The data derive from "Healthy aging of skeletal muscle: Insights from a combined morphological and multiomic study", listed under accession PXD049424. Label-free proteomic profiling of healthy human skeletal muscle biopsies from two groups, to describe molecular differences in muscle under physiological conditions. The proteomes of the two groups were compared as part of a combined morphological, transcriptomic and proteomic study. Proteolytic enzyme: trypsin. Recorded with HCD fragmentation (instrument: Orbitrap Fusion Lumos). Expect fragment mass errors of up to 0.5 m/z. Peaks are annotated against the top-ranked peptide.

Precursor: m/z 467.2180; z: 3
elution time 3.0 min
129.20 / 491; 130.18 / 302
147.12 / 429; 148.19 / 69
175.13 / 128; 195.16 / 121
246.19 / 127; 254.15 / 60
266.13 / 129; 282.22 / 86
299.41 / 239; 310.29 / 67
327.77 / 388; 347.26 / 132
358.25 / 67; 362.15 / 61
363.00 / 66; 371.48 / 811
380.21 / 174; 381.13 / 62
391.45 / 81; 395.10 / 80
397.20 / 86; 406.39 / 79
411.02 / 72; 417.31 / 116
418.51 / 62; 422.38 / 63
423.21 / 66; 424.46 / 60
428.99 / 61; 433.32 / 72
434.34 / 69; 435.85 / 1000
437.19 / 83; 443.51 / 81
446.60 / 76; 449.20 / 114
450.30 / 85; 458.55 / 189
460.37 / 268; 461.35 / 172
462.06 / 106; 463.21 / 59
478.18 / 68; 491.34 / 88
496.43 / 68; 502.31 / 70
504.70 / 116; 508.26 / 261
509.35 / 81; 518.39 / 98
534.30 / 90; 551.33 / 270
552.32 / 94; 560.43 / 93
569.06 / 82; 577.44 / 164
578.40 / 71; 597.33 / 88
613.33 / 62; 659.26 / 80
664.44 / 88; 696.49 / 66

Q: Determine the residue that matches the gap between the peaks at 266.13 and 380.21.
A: gap=114.08; residue=asparagine (N); residue mass=114.04

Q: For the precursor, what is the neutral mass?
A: Neutral mass = 3 × (m/z − 1.00728) = 1398.632 Da.

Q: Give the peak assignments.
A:
147.12	y1
246.19	y2
347.26	y3
460.37	y4
597.33	y5
299.41	y5²⁺
327.77	y6²⁺
371.48	y7²⁺
266.13	b3
380.21	b4
508.26	b5
659.26	b6
518.39	b10-H2O²⁺
129.20	b2 or y1-H2O
381.13	b4 13C
509.35	b5 13C

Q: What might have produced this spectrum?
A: AGHNQC[Trioxidation]SGHLTVK
Confidence: fairly high
Runners-up: none found